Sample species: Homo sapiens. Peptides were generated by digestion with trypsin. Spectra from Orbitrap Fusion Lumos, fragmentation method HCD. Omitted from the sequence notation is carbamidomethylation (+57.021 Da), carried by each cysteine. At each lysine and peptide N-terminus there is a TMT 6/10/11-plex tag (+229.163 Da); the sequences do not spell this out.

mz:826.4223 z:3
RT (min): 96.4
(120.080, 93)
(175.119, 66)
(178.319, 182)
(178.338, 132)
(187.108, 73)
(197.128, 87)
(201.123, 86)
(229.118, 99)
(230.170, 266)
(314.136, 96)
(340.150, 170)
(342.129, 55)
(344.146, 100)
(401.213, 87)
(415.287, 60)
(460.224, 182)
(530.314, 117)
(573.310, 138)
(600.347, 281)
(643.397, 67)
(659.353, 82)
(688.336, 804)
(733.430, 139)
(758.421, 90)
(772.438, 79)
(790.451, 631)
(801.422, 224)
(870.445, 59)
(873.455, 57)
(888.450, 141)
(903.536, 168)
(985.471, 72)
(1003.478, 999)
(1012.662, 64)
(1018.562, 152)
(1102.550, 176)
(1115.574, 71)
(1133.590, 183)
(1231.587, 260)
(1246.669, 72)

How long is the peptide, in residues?
18 residues in total.

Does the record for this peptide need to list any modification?
Nope.

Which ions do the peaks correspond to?
733.43 y4 | 790.45 y5 | 903.54 y6 | 1018.56 y7 | 1133.59 y8 | 1246.67 y9 | 460.22 b2 | 573.31 b3 | 688.34 b4 | 801.42 b5 | 888.45 b6 | 1003.48 b7 | 1102.55 b8 | 1231.59 b9 | 772.44 y5-H2O | 1115.57 y8-H2O | 870.45 b6-H2O | 985.47 b7-H2O | 201.12 internal LS | 229.12 internal DI | 344.15 internal DID | 415.29 internal GK | 530.31 internal GKD | 643.40 internal DLGK | 659.35 internal GKDE | 230.17 tag ion

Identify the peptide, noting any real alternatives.
DDIDLSDVELDDLGKDEL
Confidence: 0.99
Other contenders: nothing close

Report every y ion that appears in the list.
y4, y5, y6, y7, y8 and y9.

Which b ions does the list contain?
b2, b3, b4, b5, b6, b7, b8 and b9.

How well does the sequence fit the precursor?
The m/z calculates to 826.4231, so the error is -0.9 ppm.

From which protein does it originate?
Protein disulfide-isomerase A6 (PDIA6, Q15084), residues 423 to 440.